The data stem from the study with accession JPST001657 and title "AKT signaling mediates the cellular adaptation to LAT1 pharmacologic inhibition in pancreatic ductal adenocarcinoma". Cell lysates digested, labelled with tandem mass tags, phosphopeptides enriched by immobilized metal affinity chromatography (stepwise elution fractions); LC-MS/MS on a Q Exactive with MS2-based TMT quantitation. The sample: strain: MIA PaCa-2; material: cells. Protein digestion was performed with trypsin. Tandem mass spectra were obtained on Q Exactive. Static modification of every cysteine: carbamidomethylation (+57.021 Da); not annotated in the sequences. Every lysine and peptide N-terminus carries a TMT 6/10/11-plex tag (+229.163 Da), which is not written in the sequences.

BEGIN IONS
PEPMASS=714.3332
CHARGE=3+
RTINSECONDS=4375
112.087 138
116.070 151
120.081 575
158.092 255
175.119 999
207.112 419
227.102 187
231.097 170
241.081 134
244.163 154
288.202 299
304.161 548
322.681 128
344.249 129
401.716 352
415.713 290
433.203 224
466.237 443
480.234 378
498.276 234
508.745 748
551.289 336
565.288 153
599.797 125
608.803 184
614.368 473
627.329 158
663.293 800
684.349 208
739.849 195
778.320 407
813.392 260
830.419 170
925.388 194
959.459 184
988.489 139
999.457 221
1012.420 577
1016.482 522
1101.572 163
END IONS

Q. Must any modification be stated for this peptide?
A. Modifications to report: none.

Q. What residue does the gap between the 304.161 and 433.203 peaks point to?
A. The spacing of 129.042 matches glutamate (E), whose residue mass is 129.043.

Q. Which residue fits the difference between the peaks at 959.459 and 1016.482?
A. The spacing comes out at 57.023. That corresponds to glycine (G), residue mass 57.021.

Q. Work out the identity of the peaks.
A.
175.119 y(1)
304.161 y(2)
433.203 y(3)
663.293 y(5)
778.320 y(6)
925.388 y(7)
1012.420 y(8)
322.681 b(3) 2+
830.419 b(5)
415.713 b(5) 2+
959.459 b(6)
480.234 b(6) 2+
1016.482 b(7)
508.745 b(7) 2+
565.288 b(8) 2+
608.803 b(9) 2+
739.849 b(11) 2+
158.092 y(1)-NH3
627.329 b(3)-NH3
684.349 b(4)-NH3
813.392 b(5)-NH3
999.457 b(7)-NH3
599.797 b(9)-H2O 2+
988.489 a(7)
231.097 int TE
112.087 imm(R-NH3)
120.081 imm(F)

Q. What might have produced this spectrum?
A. REEGEEGISFDTEEER
Certainty: 99%

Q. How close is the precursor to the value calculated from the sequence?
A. The calculated m/z is 714.3326, so the error is +0.9 ppm.